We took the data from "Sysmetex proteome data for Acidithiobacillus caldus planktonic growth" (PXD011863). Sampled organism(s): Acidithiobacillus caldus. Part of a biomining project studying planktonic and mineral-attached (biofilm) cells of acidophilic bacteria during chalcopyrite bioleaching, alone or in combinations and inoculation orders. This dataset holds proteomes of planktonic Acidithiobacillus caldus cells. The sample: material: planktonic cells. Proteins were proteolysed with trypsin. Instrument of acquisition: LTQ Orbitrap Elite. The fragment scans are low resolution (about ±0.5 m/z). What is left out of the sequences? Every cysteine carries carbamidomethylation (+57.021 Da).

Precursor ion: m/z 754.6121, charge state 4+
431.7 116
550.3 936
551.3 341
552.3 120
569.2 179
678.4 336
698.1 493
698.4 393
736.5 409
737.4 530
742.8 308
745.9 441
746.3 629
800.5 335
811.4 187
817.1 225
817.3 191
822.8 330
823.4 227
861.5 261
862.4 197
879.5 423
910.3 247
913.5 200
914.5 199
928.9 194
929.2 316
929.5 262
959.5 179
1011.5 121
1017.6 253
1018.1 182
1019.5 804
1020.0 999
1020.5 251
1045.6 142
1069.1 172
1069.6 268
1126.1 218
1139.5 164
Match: no confident match
Neutral mass: 3014.419 Da